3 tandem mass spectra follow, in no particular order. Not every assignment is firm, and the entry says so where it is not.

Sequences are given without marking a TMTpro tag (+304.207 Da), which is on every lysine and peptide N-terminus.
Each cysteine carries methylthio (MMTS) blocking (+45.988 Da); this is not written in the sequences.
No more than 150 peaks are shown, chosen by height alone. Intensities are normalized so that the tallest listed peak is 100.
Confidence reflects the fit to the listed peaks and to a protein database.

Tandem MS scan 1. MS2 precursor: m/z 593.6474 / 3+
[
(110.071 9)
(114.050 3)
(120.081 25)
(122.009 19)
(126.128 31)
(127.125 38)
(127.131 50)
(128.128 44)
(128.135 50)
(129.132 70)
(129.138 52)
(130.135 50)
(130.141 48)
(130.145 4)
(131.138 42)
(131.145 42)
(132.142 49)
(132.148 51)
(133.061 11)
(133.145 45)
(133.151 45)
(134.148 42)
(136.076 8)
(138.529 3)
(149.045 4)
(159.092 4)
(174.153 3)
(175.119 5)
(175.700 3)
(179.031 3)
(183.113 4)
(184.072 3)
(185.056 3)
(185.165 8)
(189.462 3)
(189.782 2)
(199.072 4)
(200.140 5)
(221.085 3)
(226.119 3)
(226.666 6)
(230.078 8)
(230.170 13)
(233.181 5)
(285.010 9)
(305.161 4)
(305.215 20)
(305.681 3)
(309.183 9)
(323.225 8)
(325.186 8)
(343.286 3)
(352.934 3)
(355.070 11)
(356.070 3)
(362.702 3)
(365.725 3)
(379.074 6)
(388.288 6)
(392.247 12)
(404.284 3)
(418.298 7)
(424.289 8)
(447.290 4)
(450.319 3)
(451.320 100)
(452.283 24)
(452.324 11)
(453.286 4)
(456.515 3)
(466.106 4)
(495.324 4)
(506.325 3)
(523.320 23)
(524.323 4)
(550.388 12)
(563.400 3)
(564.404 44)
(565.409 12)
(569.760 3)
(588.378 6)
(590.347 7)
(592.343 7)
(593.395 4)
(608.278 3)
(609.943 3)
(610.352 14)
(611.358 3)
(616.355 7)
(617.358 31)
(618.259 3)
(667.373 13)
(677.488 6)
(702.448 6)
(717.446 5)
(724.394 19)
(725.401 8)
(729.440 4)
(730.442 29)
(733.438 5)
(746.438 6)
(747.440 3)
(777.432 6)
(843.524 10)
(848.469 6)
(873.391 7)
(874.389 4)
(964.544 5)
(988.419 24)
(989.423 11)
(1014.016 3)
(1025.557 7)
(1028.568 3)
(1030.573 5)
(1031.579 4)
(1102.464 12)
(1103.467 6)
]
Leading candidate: FASGGCDNLIK
Confidence in the match: 0.99
Error: -8.3 ppm
Bond coverage: 10 of 10
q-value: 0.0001
Species: Homo sapiens
Residues the ladder does not order: none
Peak annotations: 120.081: imm. F, 126.128: reporter, 127.125: reporter, 127.131: reporter, 128.128: reporter, 128.135: reporter, 129.132: reporter, 129.138: reporter, 130.135: reporter, 130.141: reporter, 130.145: reporter, 131.138: reporter, 131.145: reporter, 132.142: reporter, 132.148: reporter, 133.145: reporter, 133.151: reporter, 134.148: reporter, 230.078: internal DN, 305.215: cleaved tag, 379.074: internal CDN, 424.289: a1, 451.320: y1, 452.283: b1, 452.324: y1 13C, 453.286: b1 13C, 495.324: a2, 523.320: b2, 524.323: b2 13C, 564.404: y2, 565.409: y2 13C, 610.352: b3, 611.358: b3 13C, 667.373: b4, 677.488: y3, 724.394: b5, 725.401: b5 13C, 873.391: b6, 874.389: b6 13C, 988.419: b7, 989.423: b7 13C, 1102.464: b8, 1103.467: b8 13C

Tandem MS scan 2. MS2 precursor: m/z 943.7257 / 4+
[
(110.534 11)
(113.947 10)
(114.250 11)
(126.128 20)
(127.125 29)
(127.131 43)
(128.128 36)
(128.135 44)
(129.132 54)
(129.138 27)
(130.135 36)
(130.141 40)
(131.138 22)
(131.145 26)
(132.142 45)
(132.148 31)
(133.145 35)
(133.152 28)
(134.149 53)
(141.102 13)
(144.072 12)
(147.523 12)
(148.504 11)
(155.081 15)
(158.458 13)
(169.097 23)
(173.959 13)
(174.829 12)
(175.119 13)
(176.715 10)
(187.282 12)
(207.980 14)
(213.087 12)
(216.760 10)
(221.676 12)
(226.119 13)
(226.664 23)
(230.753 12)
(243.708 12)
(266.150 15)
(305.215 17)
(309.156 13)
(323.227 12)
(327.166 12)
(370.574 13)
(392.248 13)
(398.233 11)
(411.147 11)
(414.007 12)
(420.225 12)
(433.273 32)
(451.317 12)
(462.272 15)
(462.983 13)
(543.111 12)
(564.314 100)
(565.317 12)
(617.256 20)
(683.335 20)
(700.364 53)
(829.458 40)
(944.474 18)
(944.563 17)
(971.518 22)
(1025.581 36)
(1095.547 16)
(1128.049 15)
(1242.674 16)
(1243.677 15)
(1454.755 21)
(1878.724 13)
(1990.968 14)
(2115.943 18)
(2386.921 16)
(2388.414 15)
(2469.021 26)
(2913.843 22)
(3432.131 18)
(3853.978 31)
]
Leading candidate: GAMPPAPVPAGTPAPPGPATMM[Oxidation]PDGTLGLTPPTTER
Confidence in the match: 0.45
Runners-up: GAMPPAPVPAGTPAPPGPATM[Oxidation]MPDGTLGLTPPTTER (confidence 0.40)
Species: Homo sapiens
Peak annotations under the best match: 126.128: reporter, 127.125: reporter, 127.131: reporter, 128.128: reporter, 128.135: reporter, 129.132: reporter, 129.138: reporter, 130.135: reporter, 130.141: reporter, 131.138: reporter, 131.145: reporter, 132.142: reporter, 132.148: reporter, 133.145: reporter, 133.152: reporter, 134.149: reporter, 144.072: y2-NH3^2+, 175.119: y1, 226.119: internal PAG, 266.150: internal PPA, 305.215: cleaved tag, 327.166: internal PAGT, 420.225: internal PAPPG, 433.273: b2, 462.272: internal PPAPV, 564.314: b3, 565.317: b3 13C, 683.335: y6-NH3, 700.364: y6, 829.458: b6, 971.518: y9, 1025.581: b8, 1242.674: y12, 1243.677: y12 13C, 1454.755: y14

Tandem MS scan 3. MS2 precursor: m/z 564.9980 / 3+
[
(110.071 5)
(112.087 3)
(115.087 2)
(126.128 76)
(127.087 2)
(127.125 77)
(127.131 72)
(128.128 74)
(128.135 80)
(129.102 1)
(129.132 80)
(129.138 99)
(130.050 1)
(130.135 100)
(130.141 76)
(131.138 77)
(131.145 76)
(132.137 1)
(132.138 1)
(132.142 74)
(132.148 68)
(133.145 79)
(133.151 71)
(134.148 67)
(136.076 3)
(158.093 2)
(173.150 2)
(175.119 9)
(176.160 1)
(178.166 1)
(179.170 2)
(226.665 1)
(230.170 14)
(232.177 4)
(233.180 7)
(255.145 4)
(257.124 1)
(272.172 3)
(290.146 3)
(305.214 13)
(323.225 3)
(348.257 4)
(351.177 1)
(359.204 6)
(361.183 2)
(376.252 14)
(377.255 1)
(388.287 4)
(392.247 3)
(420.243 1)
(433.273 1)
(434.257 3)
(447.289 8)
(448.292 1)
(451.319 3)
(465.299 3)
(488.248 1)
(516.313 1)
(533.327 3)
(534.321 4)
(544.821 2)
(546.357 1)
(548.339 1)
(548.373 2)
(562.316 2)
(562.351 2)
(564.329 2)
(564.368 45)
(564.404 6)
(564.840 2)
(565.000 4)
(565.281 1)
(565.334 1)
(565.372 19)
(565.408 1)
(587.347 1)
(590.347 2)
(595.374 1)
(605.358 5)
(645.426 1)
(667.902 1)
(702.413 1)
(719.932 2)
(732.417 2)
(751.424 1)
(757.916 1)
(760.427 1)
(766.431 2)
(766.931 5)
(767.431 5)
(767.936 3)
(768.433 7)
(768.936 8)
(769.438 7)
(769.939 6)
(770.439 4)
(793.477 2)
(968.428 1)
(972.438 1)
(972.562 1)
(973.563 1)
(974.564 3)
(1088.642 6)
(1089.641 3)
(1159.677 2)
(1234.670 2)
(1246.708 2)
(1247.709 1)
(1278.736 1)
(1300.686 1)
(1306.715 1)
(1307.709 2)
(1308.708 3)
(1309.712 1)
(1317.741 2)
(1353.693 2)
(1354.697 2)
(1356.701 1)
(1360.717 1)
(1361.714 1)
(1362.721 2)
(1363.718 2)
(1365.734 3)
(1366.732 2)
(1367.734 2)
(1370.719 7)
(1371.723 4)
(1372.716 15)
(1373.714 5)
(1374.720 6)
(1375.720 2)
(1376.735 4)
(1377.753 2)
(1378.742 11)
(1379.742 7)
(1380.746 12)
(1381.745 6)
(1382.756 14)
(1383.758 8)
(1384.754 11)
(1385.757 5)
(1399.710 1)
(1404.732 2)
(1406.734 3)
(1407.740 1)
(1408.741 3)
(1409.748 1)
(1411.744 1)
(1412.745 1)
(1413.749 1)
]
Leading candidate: AASAPAKESPR
Confidence in the match: 0.99
Error: -5.5 ppm
Bond coverage: 9 of 10
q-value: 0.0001
Species: Homo sapiens
Residues the ladder does not order: A6-K7
Peak annotations: 112.087: imm. R-NH3, 126.128: reporter, 127.125: reporter, 127.131: reporter, 128.128: reporter, 128.135: reporter, 129.132: reporter, 129.138: reporter, 130.135: reporter, 130.141: reporter, 131.138: reporter, 131.145: reporter, 132.137: reporter, 132.138: reporter, 132.142: reporter, 132.148: reporter, 133.145: reporter, 133.151: reporter, 134.148: reporter, 158.093: y1-NH3, 175.119: y1, 255.145: y2-NH3, 272.172: y2, 305.214: cleaved tag, 348.257: a1, 359.204: y3, 376.252: b1, 377.255: b1 13C, 447.289: b2, 448.292: b2 13C, 488.248: y4, 516.313: b3-H2O, 534.321: b3, 544.821: y7^2+, 565.000: precursor^3+, 565.334: precursor^3+ 13C, 587.347: b4-H2O, 605.358: b4, 667.902: b8^2+, 702.413: b5, 751.424: b10-NH3^2+, 974.564: y6-NH3, 1088.642: y7, 1089.641: y7 13C, 1159.677: y8, 1246.708: y9, 1247.709: y9 13C, 1317.741: y10

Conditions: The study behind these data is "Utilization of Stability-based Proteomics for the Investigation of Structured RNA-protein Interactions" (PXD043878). organism=Homo sapiens. Peptides were produced with trypsin as the protease. Instrument used: Orbitrap Exploris 480. Fragmentation used: HCD.